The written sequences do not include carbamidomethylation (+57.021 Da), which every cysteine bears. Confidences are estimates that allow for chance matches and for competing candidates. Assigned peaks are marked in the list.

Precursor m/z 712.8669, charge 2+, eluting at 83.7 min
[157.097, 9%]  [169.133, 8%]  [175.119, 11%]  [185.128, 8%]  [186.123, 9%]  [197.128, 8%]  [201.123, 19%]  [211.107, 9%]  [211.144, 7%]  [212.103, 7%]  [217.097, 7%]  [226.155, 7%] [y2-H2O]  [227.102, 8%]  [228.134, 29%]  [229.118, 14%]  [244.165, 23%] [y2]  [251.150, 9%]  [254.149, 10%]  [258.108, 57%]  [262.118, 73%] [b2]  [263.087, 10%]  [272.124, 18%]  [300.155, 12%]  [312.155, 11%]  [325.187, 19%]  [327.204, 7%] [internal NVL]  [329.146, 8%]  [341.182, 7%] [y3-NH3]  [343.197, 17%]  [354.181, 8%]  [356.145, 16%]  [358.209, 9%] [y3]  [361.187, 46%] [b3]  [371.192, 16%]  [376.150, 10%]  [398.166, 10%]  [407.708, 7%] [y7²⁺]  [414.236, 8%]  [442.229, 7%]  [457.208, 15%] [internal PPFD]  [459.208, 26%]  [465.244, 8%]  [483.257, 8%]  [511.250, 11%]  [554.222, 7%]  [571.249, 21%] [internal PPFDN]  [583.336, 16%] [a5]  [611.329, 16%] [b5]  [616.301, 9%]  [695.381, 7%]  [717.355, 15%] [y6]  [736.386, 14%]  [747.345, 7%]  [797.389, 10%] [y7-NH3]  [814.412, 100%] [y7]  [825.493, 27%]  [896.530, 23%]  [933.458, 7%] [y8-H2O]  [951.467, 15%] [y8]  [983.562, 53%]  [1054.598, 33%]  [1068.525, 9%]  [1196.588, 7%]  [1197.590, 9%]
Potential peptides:
1. FNVLHPPFDNPK [0.99]
Chemical formula: C68H97N17O17; Mass error: -3.9 ppm; Matched intensity: 38%; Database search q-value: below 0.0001; Protein: Oligopeptide ABC transporter, periplasmic oligopeptide-binding protein (SPO1210, Q5LU48); Stretches of unproven order: F1-N2, P7-D9, P11-K12
Another precursor seems to contribute: AADLASALPQQIAR/2 at m/z 712.90, with y1 (175.119), b3 (258.108), b4 (371.192), b5 (442.229), y7 (825.493), y8 (896.530), y9 (983.562), y10 (1054.598)

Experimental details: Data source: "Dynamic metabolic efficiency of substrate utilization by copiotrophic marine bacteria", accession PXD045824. Species listed for the study: Alteromonas macleodii and Ruegeria pomeroyi DSS-3. Recorded for this sample: strain: DSS-3; material: cells; medium: glucose + acetate. Digestion was done with trypsin. The instrument used was Orbitrap Fusion.